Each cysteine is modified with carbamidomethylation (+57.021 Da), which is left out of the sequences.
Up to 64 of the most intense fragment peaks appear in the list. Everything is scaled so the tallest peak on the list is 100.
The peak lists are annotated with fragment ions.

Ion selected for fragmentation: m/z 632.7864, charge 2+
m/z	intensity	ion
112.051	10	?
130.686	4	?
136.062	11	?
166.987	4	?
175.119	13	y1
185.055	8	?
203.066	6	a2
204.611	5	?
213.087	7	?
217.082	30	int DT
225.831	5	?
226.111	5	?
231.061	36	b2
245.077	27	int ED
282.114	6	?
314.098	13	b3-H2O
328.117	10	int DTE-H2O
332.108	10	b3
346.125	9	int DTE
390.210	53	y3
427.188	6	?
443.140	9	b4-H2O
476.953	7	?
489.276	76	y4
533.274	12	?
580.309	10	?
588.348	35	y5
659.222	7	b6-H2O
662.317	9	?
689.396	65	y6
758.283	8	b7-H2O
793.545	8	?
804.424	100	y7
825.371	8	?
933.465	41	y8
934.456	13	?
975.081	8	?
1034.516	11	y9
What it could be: {"DDTEDTVVSQR": 0.99}
Elemental formula: C49H81N15O24; Mass error: +0.3 ppm; Bonds covered: 8 of 10; Organism: Homo sapiens; Measured neutral mass: 1263.558 Da; Order not shown by the fragments: S9-Q10

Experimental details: The sample was taken from Homo sapiens. Fragmented by HCD.